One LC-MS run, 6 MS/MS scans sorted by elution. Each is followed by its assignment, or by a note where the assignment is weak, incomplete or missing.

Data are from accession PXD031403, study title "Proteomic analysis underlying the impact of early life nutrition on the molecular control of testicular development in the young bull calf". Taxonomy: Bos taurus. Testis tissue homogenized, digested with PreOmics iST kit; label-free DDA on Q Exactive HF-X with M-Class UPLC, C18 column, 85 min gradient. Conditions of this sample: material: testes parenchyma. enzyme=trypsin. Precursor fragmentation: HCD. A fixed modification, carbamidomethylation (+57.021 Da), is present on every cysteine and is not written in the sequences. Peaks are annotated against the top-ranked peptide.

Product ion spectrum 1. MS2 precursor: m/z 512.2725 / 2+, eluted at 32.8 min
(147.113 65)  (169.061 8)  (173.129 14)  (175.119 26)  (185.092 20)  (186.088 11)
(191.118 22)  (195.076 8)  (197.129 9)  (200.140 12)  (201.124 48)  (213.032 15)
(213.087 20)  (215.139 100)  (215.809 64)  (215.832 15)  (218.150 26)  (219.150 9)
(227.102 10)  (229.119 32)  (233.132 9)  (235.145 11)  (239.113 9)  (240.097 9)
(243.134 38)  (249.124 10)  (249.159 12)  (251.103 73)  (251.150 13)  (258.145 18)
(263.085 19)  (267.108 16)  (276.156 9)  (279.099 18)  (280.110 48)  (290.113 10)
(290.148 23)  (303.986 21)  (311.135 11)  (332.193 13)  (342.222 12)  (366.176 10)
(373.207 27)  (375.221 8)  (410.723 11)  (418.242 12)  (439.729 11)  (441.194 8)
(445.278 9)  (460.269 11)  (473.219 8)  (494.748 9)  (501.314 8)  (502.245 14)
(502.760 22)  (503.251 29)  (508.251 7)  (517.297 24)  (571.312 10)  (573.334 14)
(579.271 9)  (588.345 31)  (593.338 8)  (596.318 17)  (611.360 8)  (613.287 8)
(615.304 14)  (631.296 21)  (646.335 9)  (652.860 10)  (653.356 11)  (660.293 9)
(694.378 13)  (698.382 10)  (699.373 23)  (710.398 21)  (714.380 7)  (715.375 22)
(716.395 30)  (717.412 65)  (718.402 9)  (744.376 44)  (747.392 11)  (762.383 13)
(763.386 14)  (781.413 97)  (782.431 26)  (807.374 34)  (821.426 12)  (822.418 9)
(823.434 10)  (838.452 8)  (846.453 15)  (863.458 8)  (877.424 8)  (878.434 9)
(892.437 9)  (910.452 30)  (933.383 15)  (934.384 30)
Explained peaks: y1 (147.113) | y2 (218.150) | y4 (332.193) | y5 (445.278) | y6 (573.334) | y7 (710.398) | y8 (838.452) | b2 (186.088) | b9 (877.424) | y2-H2O (200.140) | y2-NH3 (201.124) | y3-NH3 (258.145) | y8-NH3 (821.426) | b2-NH3 (169.061)
Likeliest peptide: GQQHQLGGAK
Match confidence: probable, 90%
Modified residues: none
Molecular formula: C42H70N16O14
Organism: Bos taurus
Precursor neutral mass: 1022.530 Da
Termini: one end was not made by the enzyme
Order not fixed by the main ion series: G1-Q2

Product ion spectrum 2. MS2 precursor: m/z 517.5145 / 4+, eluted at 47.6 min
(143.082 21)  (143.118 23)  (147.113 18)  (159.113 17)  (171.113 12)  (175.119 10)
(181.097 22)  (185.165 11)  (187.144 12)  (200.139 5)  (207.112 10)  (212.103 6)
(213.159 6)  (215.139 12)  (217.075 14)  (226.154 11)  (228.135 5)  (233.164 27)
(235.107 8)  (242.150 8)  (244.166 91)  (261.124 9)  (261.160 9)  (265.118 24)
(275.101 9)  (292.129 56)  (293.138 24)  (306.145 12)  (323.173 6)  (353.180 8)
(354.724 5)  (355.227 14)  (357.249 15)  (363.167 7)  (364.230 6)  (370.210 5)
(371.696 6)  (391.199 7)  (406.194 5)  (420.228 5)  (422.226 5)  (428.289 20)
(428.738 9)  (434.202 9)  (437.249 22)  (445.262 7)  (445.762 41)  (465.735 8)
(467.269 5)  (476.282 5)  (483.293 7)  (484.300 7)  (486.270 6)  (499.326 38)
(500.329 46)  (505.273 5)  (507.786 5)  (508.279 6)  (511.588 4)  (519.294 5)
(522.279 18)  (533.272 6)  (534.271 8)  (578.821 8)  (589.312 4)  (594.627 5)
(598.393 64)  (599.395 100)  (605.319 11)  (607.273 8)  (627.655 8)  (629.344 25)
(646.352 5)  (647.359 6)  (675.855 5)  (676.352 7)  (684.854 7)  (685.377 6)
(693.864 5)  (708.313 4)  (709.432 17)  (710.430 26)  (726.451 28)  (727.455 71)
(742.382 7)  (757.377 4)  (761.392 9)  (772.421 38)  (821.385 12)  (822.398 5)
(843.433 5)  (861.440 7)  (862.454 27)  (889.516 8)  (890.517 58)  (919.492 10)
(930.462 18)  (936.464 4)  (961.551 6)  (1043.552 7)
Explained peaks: y1 (175.119) | y4 (476.282) | y5 (605.319) | y6 (742.382) | y6++ (371.696) | y7 (843.433) | y8 (930.462) | y8++ (465.735) | y9 (1043.552) | y9++ (522.279) | y10++ (578.821) | y11++ (629.344) | y12++ (693.864) | y14++++ (420.228) | y12-H2O++ (684.854) | a2 (215.139)
Likeliest peptide: EIM[+15.9949]KYETLISTHESTIR
Match confidence: probable, 90%
Modified residues: oxidation on M3
Molecular formula: C89H147N23O31S
Organism: Bos taurus
Precursor neutral mass: 2066.029 Da
Termini: one end was not made by the enzyme
Order not fixed by the main ion series: E1-M3, K4-Y5, S14-I16

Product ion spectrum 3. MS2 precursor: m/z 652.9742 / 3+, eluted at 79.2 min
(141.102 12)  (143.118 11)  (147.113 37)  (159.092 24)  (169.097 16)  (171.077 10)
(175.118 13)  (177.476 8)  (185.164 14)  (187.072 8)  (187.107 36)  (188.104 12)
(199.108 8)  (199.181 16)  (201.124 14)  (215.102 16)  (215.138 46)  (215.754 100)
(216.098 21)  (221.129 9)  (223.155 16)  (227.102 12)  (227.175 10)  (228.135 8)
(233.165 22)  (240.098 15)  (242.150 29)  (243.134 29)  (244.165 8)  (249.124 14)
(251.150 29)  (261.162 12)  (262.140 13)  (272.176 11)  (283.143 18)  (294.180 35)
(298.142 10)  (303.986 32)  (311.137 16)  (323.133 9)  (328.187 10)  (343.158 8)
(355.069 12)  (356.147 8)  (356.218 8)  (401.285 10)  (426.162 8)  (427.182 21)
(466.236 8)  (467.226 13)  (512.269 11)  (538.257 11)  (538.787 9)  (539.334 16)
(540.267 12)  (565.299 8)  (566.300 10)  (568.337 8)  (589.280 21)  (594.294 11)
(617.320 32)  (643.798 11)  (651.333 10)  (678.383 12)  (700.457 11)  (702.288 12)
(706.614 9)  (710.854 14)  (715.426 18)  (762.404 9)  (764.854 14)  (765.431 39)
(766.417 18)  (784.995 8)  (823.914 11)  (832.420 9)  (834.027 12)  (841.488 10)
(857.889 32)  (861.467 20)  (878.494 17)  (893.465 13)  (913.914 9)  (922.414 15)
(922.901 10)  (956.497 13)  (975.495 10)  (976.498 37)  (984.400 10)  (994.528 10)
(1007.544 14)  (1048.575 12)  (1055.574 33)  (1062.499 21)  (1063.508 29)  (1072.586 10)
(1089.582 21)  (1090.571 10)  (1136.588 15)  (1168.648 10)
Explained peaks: y1 (147.113) | y2 (294.180) | y4 (538.257) | y5 (651.333) | y11++ (643.798) | y13++ (764.854) | y14++ (857.889) | y15++ (922.414) | b2 (243.134) | y15-NH3++ (913.914) | a2 (215.138) | imm. W (159.092)
Likeliest peptide: IEWLES[-18.0106]HQDADIEDFK
Match confidence: unlikely, 25%
Close rivals: IEWLESHQDAD[-18.0106]IEDFK (unlikely, 25%); IEWLESHQD[-18.0106]ADIEDFK (unlikely, 25%); IEWLE[-18.0106]SHQDADIEDFK (unlikely, 15%); something unlisted (unlikely, 10%)
Organism: Bos taurus
Precursor neutral mass: 1955.901 Da

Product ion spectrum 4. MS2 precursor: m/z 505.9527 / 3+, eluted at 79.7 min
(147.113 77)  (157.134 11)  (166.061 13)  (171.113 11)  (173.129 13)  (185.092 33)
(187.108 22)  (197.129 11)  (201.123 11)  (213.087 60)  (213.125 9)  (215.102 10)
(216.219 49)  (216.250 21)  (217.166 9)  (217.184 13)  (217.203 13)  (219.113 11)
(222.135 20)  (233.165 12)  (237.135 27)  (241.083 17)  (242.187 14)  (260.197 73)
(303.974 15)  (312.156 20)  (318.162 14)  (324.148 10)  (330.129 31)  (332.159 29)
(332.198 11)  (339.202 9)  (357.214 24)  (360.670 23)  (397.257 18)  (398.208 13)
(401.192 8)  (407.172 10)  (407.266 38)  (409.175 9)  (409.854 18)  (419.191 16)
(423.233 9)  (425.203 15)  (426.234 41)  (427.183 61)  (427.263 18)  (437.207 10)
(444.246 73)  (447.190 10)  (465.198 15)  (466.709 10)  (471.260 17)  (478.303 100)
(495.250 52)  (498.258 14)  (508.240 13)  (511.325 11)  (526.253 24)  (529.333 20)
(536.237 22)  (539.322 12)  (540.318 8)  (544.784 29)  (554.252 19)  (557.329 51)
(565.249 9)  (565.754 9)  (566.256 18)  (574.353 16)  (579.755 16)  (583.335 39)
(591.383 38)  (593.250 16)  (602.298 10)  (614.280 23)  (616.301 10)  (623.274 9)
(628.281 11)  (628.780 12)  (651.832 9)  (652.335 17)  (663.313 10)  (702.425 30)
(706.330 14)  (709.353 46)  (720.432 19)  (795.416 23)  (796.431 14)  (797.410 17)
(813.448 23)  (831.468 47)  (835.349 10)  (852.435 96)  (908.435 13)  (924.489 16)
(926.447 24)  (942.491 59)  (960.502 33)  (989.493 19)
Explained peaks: y1 (147.113) | y2 (260.197) | y3 (407.266) | y4 (478.303) | y5 (591.383) | y6 (720.432) | y7 (831.468) | b3 (357.214) | b4 (444.246) | b5 (557.329) | b7 (796.431) | y2-H2O (242.187) | y5-NH3 (574.353) | y6-H2O (702.425) | y7-H2O (813.448) | y8-NH3 (942.491) | y8-H2O++ (471.260) | b3-H2O (339.202) | b4-H2O (426.234) | b5-H2O (539.322) | b8-NH3 (908.435) | a5 (529.333) | internal IAF (332.198) | internal E[-18.0106]EIA (425.203)
Likeliest peptide: KVESLQE[-18.0106]EIAFLK
Match confidence: probable, 85%
Close rivals: KVESLQEE[-18.0106]IAFLK (unlikely, 5%)
Modified residues: dehydration on E7
Molecular formula: C70H114N16O21
Organism: Bos taurus
Precursor neutral mass: 1514.836 Da
Order not fixed by the main ion series: K1-E3

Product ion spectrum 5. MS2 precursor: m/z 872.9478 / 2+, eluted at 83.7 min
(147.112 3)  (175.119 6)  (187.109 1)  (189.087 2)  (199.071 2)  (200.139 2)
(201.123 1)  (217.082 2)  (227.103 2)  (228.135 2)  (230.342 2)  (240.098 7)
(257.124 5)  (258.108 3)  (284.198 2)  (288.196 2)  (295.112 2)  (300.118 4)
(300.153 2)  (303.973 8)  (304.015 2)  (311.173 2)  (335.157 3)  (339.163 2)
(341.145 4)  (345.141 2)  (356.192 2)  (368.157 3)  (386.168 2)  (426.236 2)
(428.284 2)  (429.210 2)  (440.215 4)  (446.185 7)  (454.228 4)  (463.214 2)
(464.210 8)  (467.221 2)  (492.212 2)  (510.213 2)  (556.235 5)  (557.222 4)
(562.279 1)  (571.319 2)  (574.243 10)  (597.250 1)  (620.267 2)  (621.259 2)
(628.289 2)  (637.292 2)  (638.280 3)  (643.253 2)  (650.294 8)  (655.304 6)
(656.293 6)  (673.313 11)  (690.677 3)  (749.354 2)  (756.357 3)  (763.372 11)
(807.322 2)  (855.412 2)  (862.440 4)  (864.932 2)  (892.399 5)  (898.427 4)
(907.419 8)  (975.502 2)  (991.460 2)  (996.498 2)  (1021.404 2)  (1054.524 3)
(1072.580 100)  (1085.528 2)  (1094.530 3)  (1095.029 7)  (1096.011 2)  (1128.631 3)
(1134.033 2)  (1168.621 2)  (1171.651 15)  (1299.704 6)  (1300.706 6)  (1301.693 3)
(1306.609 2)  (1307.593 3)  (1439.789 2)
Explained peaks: y1 (175.119) | y4 (464.210) | y5 (650.294) | y6 (763.372) | y7 (862.440) | y9 (1072.580) | y10 (1171.651) | y11 (1299.704) | b2 (189.087) | b4 (446.185) | b5 (574.243) | b6 (673.313) | b3-H2O (300.118) | b5-H2O (556.235) | b5-NH3 (557.222) | b6-H2O (655.304) | b6-NH3 (656.293) | internal SE-H2O (199.071) | internal QV-CO (200.139) | internal SE (217.082) | internal QV (228.135) | internal EQ-H2O (240.098) | internal QQ (257.124) | internal EQ (258.108) | internal SEQ (345.141) | internal QQV (356.192) | internal EQQ-H2O (368.157) | internal EQQ (386.168) | y11 isotope (1300.706)
Likeliest peptide: TSEQQVPLVLWSSDR
Match confidence: confident, 99%
Modified residues: none
Molecular formula: C76H121N21O26
Organism: Bos taurus
Precursor neutral mass: 1743.881 Da
Termini: one end was not made by the enzyme
Order not fixed by the main ion series: T1-S2, E3-Q4, P7-L8, S12-D14

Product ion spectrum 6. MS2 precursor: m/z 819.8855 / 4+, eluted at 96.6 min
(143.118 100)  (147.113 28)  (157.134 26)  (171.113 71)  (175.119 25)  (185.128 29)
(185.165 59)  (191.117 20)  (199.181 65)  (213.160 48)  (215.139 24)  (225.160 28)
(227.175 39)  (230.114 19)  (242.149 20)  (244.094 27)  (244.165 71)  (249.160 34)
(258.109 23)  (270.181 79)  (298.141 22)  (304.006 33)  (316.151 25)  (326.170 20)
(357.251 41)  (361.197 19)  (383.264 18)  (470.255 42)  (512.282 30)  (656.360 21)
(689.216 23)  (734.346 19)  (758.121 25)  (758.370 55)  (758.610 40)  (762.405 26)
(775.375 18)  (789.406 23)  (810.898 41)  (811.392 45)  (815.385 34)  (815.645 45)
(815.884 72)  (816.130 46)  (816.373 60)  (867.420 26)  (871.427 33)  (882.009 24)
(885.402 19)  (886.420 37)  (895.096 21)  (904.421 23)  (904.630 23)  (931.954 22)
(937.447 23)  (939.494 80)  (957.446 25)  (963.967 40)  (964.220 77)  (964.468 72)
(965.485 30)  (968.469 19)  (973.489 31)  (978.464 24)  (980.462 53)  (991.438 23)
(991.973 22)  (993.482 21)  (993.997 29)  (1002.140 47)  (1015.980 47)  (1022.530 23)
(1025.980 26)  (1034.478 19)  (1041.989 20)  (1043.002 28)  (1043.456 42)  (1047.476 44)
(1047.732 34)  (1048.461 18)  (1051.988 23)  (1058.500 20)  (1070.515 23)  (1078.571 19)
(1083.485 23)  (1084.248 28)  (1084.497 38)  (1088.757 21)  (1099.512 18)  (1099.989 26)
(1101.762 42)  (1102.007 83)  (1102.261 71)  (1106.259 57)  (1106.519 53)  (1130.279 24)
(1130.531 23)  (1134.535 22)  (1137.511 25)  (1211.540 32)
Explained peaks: y1 (175.119) | y2 (361.197) | y5 (775.375) | y6 (904.421) | y7 (991.438) | y13++ (816.373) | y17++ (1043.456) | y18++ (1099.989) | y26++++ (758.121) | b5++ (298.141) | b9 (965.485) | b10 (1078.571) | b19++ (1034.478) | b7-H2O (789.406) | b19-NH3++ (1025.980) | b21-H2O++ (1134.535) | prec-H2O++++ (815.385) | y26++++ isotope (758.370)
Likeliest peptide: CSPHLVLSALLSDN[+0.9840]HSATYAFSENHYWR
Match confidence: likely, 70%
Close rivals: something unlisted (unlikely, 30%)
Precursor neutral mass: 3275.513 Da